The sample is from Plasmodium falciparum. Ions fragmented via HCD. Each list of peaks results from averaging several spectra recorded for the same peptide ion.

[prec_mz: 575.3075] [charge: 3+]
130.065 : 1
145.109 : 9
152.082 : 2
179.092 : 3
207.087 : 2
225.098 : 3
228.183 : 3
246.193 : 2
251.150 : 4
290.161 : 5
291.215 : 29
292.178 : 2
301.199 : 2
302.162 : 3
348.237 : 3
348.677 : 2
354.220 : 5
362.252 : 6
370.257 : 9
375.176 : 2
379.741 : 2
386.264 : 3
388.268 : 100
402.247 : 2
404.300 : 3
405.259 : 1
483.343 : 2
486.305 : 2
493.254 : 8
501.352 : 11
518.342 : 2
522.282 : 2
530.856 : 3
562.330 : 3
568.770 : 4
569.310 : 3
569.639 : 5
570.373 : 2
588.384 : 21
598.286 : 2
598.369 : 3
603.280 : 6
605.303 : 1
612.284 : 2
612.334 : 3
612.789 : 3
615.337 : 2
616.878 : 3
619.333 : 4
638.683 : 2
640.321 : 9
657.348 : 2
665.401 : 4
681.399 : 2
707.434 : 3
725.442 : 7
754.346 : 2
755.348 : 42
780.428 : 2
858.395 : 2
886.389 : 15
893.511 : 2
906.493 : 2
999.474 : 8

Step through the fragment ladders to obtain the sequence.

The neutral mass of the precursor (m/z 575.3075, 3+) is 1722.901 Da.

We read the y series from the C-terminus, starting from water plus a proton (19.018):
y1 291.215: +272.197 = K(+144.10)
y2 388.268: +97.053 = P
y3 501.352: +113.084 = L/I
y4 588.384: +87.032 = S
y5 725.442: +137.058 = H
From the last y ion to the intact peptide (MH+): 998.47 = residues not identified by this step

b series, reading in from the N-terminus, initial value a proton (1.007):
b1 292.178: +291.171 = F with the terminal +144.10
b3 493.254: +201.076 = tentatively N + S, order unknown
b4 640.321: +147.067 = F
b5 755.348: +115.027 = D
b6 886.389: +131.041 = M
b7 999.474: +113.085 = L/I

Result: [+144.1021]-F(201.076 Da)FDMLHSLPK[+144.1021], incomplete where a mass is shown. Leu and Ile weigh the same, so both are written L.

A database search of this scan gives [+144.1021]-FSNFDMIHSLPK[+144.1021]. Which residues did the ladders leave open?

SN weighs 201.075, for the gap of 201.076.
Its calculated mass is 1722.901 Da, and the precursor gives 1722.901.

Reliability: 99%
Peak identities: 388.268 [y_2], 755.348 [b_5], 291.215 [y_1], 588.384 [y_4], 886.389 [b_6], 501.352 [y_3], 145.109 [intact tag], 370.257 [y_2-H2O], 640.321 [b_4], 999.474 [b_7], 493.254 [b_3], 725.442 [y_5], 603.280 [b_9-H2O 2+], 569.639 [prec-H2O 3+ iso1], 354.220 [y_5-H2O 2+], 568.770 [b_8 2+], 251.150 [internal IH], 612.334 [a_4], 612.789 [b_9 2+ iso1], 569.310 [prec-H2O 3+], 707.434 [y_5-H2O], 225.098 [internal HS], 612.284 [b_9 2+], 570.373 [y_4-H2O], 207.087 [internal HS-H2O], 292.178 [b_1], 858.395 [a_6], 483.343 [y_3-H2O]